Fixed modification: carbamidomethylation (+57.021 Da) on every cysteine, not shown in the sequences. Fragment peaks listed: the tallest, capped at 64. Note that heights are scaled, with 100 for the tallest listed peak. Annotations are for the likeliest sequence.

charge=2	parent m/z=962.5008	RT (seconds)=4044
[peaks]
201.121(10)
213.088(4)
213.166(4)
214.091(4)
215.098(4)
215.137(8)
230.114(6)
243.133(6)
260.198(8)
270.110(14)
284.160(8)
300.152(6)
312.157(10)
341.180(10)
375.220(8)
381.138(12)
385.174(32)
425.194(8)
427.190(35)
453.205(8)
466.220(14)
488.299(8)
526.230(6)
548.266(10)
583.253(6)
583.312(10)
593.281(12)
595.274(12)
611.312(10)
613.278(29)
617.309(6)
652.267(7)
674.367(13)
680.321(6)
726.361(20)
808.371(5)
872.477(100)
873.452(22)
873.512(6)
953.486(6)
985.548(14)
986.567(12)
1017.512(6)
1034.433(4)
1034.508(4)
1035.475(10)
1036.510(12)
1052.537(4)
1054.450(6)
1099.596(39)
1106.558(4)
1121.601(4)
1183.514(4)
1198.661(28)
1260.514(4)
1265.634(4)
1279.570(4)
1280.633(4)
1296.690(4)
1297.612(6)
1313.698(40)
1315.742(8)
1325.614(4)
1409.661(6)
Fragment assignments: {"872.477": "y8", "1313.698": "y12", "1099.596": "y10", "613.278": "internal-PTADID", "1198.661": "y11", "985.548": "y9", "270.110": "internal-GPD", "674.367": "y6", "593.281": "b6-H2O", "611.312": "b6", "312.157": "internal-PDV", "215.137": "a2", "260.198": "y2", "375.220": "y3", "488.299": "y4", "300.152": "b3", "243.133": "b2", "953.486": "prec-H2O²⁺", "1034.508": "b10-H2O", "213.088": "internal-PD", "1052.537": "b10", "1296.690": "y12-NH3"}
Best candidate: LEGPDVDVNLPTADIDIK - almost certain, 99%
Chemical formula: C84H138N20O31
From protein: PDZ domain-containing protein (A0A8K9UTV0)
Organism: Oncorhynchus mykiss

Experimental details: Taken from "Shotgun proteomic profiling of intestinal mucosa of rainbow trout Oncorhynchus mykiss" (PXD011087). Derived from Oncorhynchus mykiss. Sample conditions: material: posterior intestinal mucosa; treatment: mock exposure (sterile tryptic soya broth); time: 3 days post exposure; extract: FASP tryptic digest. The peptides result from digestion with trypsin. Data were collected on TripleTOF 5600.